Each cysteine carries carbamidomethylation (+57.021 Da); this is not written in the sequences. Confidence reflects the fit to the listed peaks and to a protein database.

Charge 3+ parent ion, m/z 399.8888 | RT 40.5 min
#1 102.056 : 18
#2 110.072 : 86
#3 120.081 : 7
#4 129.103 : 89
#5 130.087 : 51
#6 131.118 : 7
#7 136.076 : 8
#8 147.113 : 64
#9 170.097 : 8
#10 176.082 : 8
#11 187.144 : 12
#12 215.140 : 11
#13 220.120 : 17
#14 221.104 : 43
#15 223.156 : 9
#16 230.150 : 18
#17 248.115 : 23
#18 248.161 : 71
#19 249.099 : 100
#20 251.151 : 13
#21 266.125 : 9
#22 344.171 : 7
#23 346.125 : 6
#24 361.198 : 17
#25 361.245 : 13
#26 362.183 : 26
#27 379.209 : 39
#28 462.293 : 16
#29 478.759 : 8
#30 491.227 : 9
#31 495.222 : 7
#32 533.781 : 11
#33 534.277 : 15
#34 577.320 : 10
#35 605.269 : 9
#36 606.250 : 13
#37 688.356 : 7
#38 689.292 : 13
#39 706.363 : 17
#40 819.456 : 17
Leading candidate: LQHLEDTLTK
Match confidence: 0.99
Elemental formula: C52H88N14O18; Precursor mass error: +3.7 ppm; Backbone bonds with an ion: 8 of 9; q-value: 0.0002; Measured neutral mass: 1196.645 Da
Annotated peaks:
129.103  y1-18
110.072  imm(H)
248.161  y2
147.113  y1
130.087  y1-17
379.209  b3
362.183  b3-17
102.056  imm(E)
230.150  y2-18
706.363  y6
361.198  b3-18
462.293  y4
534.277  y9-17^2
361.245  y3
251.151  internal-HL
187.144  internal-TL-28
215.140  internal-TL
533.781  y9-18^2
577.320  y5
223.156  internal-HL-28
266.125  internal-QH
478.759  y8^2
495.222  internal-HLED
688.356  y6-18
346.125  internal-EDT

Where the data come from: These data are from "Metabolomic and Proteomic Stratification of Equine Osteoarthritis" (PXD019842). organism=Equus caballus. The proteins had been digested by trypsin. The measurements were made on Q Exactive.